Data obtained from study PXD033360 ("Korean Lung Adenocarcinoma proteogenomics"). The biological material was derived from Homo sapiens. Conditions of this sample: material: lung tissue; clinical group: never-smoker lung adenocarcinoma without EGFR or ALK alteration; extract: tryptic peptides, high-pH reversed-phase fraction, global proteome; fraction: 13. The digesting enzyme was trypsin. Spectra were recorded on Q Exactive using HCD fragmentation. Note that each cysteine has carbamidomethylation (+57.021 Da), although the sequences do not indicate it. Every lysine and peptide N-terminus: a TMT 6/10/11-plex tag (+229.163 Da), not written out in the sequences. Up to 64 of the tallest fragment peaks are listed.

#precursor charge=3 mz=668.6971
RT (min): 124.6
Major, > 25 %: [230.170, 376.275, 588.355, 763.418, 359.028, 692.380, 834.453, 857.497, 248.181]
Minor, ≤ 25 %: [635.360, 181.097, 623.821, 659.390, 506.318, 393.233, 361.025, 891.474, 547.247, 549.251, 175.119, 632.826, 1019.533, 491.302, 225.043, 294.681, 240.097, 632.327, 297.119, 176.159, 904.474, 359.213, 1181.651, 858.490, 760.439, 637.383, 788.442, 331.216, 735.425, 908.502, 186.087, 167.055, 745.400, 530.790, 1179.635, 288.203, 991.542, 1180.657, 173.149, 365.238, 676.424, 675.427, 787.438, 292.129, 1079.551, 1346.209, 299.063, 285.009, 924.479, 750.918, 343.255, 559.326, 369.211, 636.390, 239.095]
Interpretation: YLEGAAGQQPTAPDK (prob. 0.99)
PTMs: only the fixed ones
Chemical formula: C83[13C]8H144N20[15N]2O28
Precursor mass error: -1.7 ppm
Bonds covered: 14 of 14
Protein: Sodium-dependent phosphate transport protein 2B (SLC34A2, O95436)
Measured neutral mass: 2003.069 Da
Residues the ladder does not order: none
Explained peaks: intact tag at 230.170; y1 at 376.275; y3 at 588.355; b5 at 763.418; b4 at 692.380; b6 at 834.453; y6 at 857.497; b3 at 635.360; y4 at 659.390; b2 at 506.318; b1 at 393.233; b7 at 891.474; b8 at 1019.533; y2 at 491.302; y3(2+) at 294.681; y5 at 760.439; a5 at 735.425; int. GQ at 186.087; b5-18 at 745.400; a8 at 991.542; a1 at 365.238